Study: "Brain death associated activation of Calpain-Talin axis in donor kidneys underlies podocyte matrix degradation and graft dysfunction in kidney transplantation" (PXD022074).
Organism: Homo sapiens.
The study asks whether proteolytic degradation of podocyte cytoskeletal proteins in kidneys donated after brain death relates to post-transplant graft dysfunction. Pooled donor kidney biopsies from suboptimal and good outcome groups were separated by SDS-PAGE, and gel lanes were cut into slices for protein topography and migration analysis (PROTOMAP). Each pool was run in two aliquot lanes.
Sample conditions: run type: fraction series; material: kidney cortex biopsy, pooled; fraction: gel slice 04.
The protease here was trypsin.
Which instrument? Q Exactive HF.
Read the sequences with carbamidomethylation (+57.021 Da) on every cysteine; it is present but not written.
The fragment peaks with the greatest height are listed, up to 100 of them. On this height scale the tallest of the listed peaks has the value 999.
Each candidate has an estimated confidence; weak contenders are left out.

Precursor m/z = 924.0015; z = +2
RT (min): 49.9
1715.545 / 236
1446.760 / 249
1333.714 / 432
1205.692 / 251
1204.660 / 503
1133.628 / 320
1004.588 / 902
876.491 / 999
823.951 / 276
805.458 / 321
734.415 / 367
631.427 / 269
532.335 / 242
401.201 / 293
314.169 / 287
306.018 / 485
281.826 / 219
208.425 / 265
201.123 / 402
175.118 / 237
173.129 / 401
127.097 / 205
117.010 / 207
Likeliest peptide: TVAELEAEKAATITPFR
Match confidence: high, 99%
Mods: none; Error: +2.6 ppm; Cleavages seen: 10 of 16; Measured neutral mass: 1845.988 Da; Stretches of unproven order: T1-V2, A3-E4, T12-F16
Peaks accounted for:
y1 175.118
y6 734.415
y7 805.458
y8 876.491
y9 1004.588
y10 1133.628
y11 1204.660
y12 1333.714
y15++ 823.951
b2 201.123
b4 401.201
a2 173.129
internal AEL 314.169